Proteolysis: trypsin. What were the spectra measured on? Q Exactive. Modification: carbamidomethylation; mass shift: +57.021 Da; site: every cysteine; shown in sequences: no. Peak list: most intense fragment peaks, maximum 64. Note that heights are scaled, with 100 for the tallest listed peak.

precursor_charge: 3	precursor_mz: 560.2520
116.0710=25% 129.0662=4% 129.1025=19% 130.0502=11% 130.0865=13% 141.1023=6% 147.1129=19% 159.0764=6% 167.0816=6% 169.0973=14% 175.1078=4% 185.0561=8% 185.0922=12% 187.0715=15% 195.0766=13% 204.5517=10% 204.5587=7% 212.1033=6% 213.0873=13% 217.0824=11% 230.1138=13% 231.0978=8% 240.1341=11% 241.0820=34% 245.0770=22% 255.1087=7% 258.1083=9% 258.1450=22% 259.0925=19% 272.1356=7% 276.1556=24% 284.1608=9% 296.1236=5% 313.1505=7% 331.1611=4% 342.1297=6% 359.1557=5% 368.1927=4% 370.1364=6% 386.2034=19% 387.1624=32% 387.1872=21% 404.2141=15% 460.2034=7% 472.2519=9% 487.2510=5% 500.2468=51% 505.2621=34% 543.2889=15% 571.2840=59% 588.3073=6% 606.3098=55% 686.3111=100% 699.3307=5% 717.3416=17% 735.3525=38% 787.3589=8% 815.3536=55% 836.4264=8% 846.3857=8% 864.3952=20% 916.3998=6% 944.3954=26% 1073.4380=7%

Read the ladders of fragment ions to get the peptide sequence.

Precursor m/z = 560.2520, charge = 3+, neutral mass = 1677.734 Da.

We read the y series from the C-terminus, starting from water plus a proton (19.018):
y1 147.1129: +128.0951 = K
y2 276.1556: +129.0427 = E
y3 404.2141: +128.0585 = Q
y4 505.2621: +101.0480 = T
y5 606.3098: +101.0477 = T
y6 735.3525: +129.0427 = E
y7 864.3952: +129.0427 = E
From the last y ion to the whole peptide (MH+): 814.35 = unidentified residues

In the b series, reading runs from the N-terminus and begins at a proton (1.007):
b2 272.1356: +271.1283 = a gap that fits D + R (order open)
b3 387.1624: +115.0268 = D
b4 500.2468: +113.0844 = L/I
b5 571.2840: +71.0372 = A
b6 686.3111: +115.0271 = D
b7 815.3536: +129.0425 = E
b8 944.3954: +129.0418 = E
b9 1073.4380: +129.0426 = E

Sequence with mass gaps: {271.1283}DLADEEETTQEK. Read L as L or I.

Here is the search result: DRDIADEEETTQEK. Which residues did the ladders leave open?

DR accounts for the 271.1283 gap (calc. 271.128).
Whole peptide: calculated 1677.733 Da, measured 1677.734.

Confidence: very high, 99%
Peak annotations:
y1+: 147.1129
y2+: 276.1556
y3+: 404.2141
y4+: 505.2621
y5+: 606.3098
y6+: 735.3525
y7+: 864.3952
b2+: 272.1356
b3+: 387.1624
b4+: 500.2468
b5+: 571.2840
b6+: 686.3111
b7+: 815.3536
b8+: 944.3954
b9+: 1073.4380
y1-H2O+: 129.1025
y1-NH3+: 130.0865
y2-H2O+: 258.1450
y3-H2O+: 386.2034
y3-NH3+: 387.1872
y4-H2O+: 487.2510
y6-H2O+: 717.3416
y7-H2O+: 846.3857
b2-NH3+: 255.1087
b3-NH3+: 370.1364
a4+: 472.2519
a5+: 543.2889
a7+: 787.3589
a8+: 916.3998
internal AD-CO: 159.0764
internal AD: 187.0715
internal TQ-H2O: 212.1033
internal ET-H2O: 213.0873
internal DE-CO: 217.0824
internal TQ: 230.1138
internal ET: 231.0978
internal EE-H2O: 241.0820
internal DE: 245.0770
internal QE: 258.1083
internal EE: 259.0925
internal TTQ-H2O: 313.1505
internal TTQ: 331.1611
internal TQE: 359.1557
internal ETTQ: 460.2034